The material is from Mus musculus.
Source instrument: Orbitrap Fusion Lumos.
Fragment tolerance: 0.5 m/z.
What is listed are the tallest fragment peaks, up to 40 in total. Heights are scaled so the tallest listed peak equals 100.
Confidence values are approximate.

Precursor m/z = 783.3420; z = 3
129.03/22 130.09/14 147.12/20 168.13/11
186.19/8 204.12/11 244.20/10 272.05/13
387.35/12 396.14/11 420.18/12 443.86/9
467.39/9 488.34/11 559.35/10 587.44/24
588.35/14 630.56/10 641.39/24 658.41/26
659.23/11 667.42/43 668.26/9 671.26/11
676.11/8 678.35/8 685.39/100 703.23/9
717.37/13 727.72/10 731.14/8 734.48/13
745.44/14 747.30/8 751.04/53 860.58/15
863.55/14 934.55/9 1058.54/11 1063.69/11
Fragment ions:
147.12 y1 +K
420.18 y4 +SSV
678.35 y6 +EE
863.55 y8 +GK
934.55 y9 +A
1063.69 y10 +E
731.14 y20^3+
387.35 b3 +RET
488.34 b4 +T
587.44 b5 +V
658.41 b6 +A
745.44 b7 +S
860.58 b8 +D
641.39 b6-NH3
1058.54 b10-H3PO4
734.48 b13-H2O^2+
751.04 prec-H3PO4^3+
659.23 b6 isotope
First choice: RETTVASDS[+79.9663]EEEAGKEESSVK [highly likely]
Calculated mass: 2347.0064 Da | Share of listed intensity explained: 45% | Bond coverage: 13 of 20 | Neutral mass: 2347.004 Da | Residues whose order the peaks leave open: E2-T3, S9-E11, G14-K15, S18-V20